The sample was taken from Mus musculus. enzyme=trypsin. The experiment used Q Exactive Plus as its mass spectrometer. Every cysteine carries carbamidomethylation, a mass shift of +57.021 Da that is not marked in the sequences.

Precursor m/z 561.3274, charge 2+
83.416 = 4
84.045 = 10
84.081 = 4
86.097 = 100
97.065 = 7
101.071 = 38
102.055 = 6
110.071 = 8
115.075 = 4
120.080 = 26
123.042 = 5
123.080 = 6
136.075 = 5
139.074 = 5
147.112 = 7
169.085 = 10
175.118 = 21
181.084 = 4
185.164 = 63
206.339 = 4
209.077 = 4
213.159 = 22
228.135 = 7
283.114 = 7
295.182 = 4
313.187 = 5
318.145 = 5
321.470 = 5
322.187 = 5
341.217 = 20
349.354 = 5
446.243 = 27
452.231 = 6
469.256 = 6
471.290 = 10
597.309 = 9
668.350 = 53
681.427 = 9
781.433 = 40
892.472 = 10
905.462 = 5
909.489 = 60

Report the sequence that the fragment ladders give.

The neutral mass of the precursor (m/z 561.3274, 2+) is 1120.640 Da.

Take water plus a proton (19.018) as the start and read the y series from the C-terminus:
y1 175.118: +156.100 = R
y2 322.187: +147.069 = F
y3 469.256: +147.069 = F
y4 597.309: +128.053 = Q
y5 668.350: +71.041 = A
y6 781.433: +113.083 = L/I
y7 909.489: +128.056 = Q
Last y ion to whole peptide (MH+): 212.16 = possibly L/I + V (order not shown)

With a proton (1.007) as the starting point, the b ladder from the N-terminus reads:
b2 213.159: +212.152 = possibly L/I + V (order not shown)
b3 341.217: +128.058 = Q

Reading, N- to C-terminus: <gap 212.152>QLAQFFR (unresolved stretches are given as masses). L is written for L/I.

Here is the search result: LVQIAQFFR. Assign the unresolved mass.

212.152: LV, 212.152 by calculation
Peptide mass: 1120.639 Da (calculated).

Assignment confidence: 0.99
Ion assignments: 86.10 [imm L/I] | 185.16 [a2] | 909.49 [y7] | 668.35 [y5] | 781.43 [y6] | 101.07 [imm Q] | 120.08 [imm F] | 213.16 [b2] | 175.12 [y1] | 341.22 [b3] | 84.05 [imm Q-NH3] | 892.47 [y7-NH3] | 597.31 [y4] | 228.14 [int VQ] | 469.26 [y3] | 452.23 [y3-NH3] | 313.19 [int QIA] | 322.19 [y2]